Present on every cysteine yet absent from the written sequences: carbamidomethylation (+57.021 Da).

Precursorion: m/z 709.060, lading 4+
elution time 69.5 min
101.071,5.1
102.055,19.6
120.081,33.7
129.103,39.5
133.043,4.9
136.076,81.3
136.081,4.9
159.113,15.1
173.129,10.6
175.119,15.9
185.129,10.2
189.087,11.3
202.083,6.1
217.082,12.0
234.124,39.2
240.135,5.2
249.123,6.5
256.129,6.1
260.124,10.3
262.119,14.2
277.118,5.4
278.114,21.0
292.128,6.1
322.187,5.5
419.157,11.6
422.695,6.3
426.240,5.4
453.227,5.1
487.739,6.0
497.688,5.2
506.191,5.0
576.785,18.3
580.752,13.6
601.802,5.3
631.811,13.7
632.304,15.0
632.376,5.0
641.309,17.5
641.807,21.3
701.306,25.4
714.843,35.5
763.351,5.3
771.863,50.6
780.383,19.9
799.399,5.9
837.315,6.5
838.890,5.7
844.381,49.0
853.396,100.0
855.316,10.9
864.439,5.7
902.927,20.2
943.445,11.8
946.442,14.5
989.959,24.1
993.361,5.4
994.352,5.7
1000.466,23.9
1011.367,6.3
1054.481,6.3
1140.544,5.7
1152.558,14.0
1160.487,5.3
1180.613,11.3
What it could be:
1. NFTM[+15.9949]DTESSVYNFEGEDYREKQK (very strong, 99%)
Modified residues: oxidation on M4
Elemental formula: C121H177N31O46S
Calculated mass: 2832.2185 Da
Share of listed intensity explained: 70%
Bond coverage: 11 of 22
Source protein: SWI/SNF-related matrix-associated actin-dependent regulator of chromatin subfamily A member 5 (SMARCA5, O60264)
Residues: 702-724
Peak identities: Imm-Q 101.07; Imm-E 102.06; Imm-F 120.08; y(1)-H2O 129.10; Imm-Y 136.08; internal DT-CO 189.09; internal DT 217.08; a(2) 234.12; internal FT 249.12; b(2) 262.12; internal FE 277.12; internal YN 278.11; y(6) 2+ 426.24; y(9) 2+ 576.79; y(10)-H2O 2+ 632.30; y(10) 2+ 641.31; y(10) 2+ iso1 641.81; y(11) 2+ 714.84; y(12)-NH3 2+ 763.35; y(12) 2+ 771.86; b(7)-H2O 837.32; y(13)-H2O 2+ 844.38; y(13) 2+ 853.40; b(7) 855.32; y(14) 2+ 902.93; y(15) 2+ 946.44; y(16) 2+ 989.96; b(9)-H2O 1011.37; y(17) 2+ 1054.48; y(9) 1152.56

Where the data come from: organism=Homo sapiens. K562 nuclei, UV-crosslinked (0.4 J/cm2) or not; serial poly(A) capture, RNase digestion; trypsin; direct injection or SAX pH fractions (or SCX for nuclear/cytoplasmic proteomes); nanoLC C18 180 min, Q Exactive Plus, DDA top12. Recorded for this sample: strain: K562; material: nuclear fraction; extract: total protein; method: nanoLC-MS/MS Q Exactive Plus, data-dependent. For digestion, trypsin was used. Fragment ions were generated by HCD.